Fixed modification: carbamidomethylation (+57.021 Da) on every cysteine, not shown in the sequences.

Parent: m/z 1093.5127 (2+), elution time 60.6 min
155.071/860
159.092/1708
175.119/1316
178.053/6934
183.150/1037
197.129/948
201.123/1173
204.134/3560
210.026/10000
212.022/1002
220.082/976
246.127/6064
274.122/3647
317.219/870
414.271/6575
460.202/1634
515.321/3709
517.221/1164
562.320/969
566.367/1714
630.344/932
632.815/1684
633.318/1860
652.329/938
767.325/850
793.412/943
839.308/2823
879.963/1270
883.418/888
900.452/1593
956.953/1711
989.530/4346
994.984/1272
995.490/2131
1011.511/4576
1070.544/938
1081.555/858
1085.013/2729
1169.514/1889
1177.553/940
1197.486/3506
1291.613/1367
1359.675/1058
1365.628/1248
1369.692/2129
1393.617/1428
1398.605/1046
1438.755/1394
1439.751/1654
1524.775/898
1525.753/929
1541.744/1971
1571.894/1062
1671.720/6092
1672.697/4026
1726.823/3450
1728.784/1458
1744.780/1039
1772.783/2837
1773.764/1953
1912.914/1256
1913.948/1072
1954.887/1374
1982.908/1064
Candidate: CIWGQGDGSTIPVYDTPIGK, carrying a sodium ion in place of a proton (+21.982 Da) at an undetermined site
How sure: probable
Other candidates: none
Peak labels:
m/z 159.09: imm. W
m/z 197.13: int. PV
m/z 204.13: y2
m/z 246.13: a2
m/z 274.12: b2
m/z 317.22: y3
m/z 414.27: y4
m/z 460.20: b3
m/z 515.32: y5
m/z 517.22: b4
m/z 630.34: y6
m/z 793.41: y7
m/z 839.31: b7
m/z 956.95: y18²⁺
m/z 989.53: y9
m/z 1085.01: precursor-NH3²⁺
m/z 1197.49: b11
m/z 1365.63: a13
m/z 1393.62: b13
m/z 1541.74: y15
m/z 1671.72: b15
m/z 1726.82: y17
m/z 1772.78: b16
m/z 1912.91: y18
m/z 1954.89: a18
m/z 1982.91: b18

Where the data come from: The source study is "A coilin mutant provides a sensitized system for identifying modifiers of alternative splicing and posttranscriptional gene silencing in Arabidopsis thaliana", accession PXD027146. In terms of species, the sample is from Arabidopsis thaliana. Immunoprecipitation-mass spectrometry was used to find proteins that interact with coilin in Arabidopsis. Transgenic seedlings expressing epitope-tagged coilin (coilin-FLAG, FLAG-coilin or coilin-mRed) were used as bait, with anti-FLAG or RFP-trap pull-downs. The peptides result from digestion with trypsin. Note that the data were acquired on Q Exactive with HCD fragmentation.